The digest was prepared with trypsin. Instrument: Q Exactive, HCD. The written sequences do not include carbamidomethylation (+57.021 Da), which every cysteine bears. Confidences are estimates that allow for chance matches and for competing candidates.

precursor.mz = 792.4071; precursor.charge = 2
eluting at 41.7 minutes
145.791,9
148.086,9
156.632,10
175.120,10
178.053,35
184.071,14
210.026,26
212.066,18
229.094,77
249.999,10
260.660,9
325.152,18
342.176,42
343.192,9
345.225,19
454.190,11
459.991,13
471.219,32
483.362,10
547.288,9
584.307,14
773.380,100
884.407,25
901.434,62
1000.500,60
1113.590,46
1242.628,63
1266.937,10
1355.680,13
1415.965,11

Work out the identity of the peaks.
y1 = 175.12, y3 = 345.23, y5 = 547.29, y7 = 773.38, y8 = 901.43, y9 = 1000.50, y10 = 1113.59, y11 = 1242.63, b2 = 229.09, b3 = 342.18, b4 = 471.22, b5 = 584.31, y8-17 = 884.41, b2-17 = 212.07, b3-17 = 325.15, b4-17 = 454.19

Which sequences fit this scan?
NNIELVQPESDAVR (firm)

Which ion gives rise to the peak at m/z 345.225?
The peak at m/z 345.225 is assigned to y3, which represents the last 3 residues (AVR), charge 1+.

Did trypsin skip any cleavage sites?
No.

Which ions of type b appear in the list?
b2, b3, b4 and b5.

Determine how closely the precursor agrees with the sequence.
Calc. m/z 792.4048, error +2.9 ppm.